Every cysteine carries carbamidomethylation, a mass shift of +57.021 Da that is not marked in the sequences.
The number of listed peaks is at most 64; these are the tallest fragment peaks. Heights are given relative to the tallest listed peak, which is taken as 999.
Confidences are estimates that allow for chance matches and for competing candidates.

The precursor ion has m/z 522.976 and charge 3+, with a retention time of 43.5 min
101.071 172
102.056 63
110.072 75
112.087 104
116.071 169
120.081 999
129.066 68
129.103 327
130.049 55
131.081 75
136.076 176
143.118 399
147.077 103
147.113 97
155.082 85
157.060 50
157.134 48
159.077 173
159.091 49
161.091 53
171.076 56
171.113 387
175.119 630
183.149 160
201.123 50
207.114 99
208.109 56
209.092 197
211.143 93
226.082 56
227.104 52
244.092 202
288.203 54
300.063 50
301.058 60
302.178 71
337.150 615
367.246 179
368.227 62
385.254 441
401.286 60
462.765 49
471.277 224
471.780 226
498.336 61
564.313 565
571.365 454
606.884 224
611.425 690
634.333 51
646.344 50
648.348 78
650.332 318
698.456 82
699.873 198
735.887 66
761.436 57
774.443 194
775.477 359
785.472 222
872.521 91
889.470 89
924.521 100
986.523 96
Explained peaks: 175.119 = y1, 775.477 = y7, 571.365 = y10(2+), 606.884 = y11(2+), 227.104 = b2, 209.092 = b2-H2O, 337.150 = b3-H2O, 102.056 = a1, 367.246 = int. PLR, 101.071 = imm Q, 112.087 = imm R-NH3
Proposed peptides:
1) EPQAPLRPPPPLVR	90%
Modified residues: none
Theoretical neutral mass: 1565.9042 Da
Protein's organism: Phaeodactylum tricornutum
Precursor neutral mass: 1565.906 Da
Residues whose order the peaks leave open: E1-P2, P5-R7, P8-V13

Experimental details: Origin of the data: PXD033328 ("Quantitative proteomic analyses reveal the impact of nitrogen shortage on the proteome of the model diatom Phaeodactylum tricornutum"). Biological source: Phaeodactylum tricornutum. Experimental condition: strain: Pt1 CCMP2561; material: cells; time: 7 days. Cleavage enzyme: trypsin. Fragmentation by HCD; spectra measured on Q Exactive HF.